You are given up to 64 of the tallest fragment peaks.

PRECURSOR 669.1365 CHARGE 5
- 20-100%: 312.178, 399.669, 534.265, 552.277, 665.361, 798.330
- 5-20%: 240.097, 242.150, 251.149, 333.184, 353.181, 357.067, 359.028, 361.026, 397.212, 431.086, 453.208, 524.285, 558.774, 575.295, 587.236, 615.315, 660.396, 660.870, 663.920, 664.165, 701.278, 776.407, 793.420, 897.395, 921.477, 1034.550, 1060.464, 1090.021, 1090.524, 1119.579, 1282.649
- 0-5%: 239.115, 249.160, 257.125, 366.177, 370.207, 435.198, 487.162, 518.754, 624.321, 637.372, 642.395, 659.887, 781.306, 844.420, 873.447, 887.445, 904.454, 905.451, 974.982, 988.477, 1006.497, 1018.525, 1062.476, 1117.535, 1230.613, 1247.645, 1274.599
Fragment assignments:
312.178 → y2
587.236 → y4
701.278 → y5
798.330 → y6
399.669 → y6++
897.395 → y7
1060.464 → y8
1274.599 → y10
974.982 → y16++
1090.021 → y18++
251.149 → b2
366.177 → b3
453.208 → b4
552.277 → b5
665.361 → b6
333.184 → b6++
793.420 → b7
397.212 → b7++
921.477 → b8
781.306 → y6-NH3
435.198 → b4-H2O
534.265 → b5-H2O
904.454 → b8-NH3
524.285 → a5
242.150 → internal-LQ
257.125 → internal-QQ
370.207 → internal-LQQ
487.162 → internal-PNC(cam)D
905.451 → b8-NH3 isotope
1090.524 → y18++ isotope
Peptide: HLDSVLQQLQTEVYRGAQTLYVPNC(cam)DHR picked at isotope +1
Est. probability: 0.90
Modifications: carbamidomethylation on C25
Molecular formula: C144H226N44O46S
Calculated mass: 3339.6419 Da
Explained intensity: 72%
Source protein: Insulin-like growth factor-binding protein 6 (IGFBP6, P24592)
Organism: Homo sapiens
Neutral mass: 3340.646 Da (M+1 peak)

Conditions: The sample derives from Homo sapiens. Sample details: strain: primary adipose-derived stem cells; medium: StemPro E8 serum- and albumin-free medium; time: 24 h preconditioning; method: nanoUPLC C18 reversed phase, Q Exactive Plus, positive mode, label-free. The protein sample was treated with trypsin for digestion. Fragmentation mode: HCD.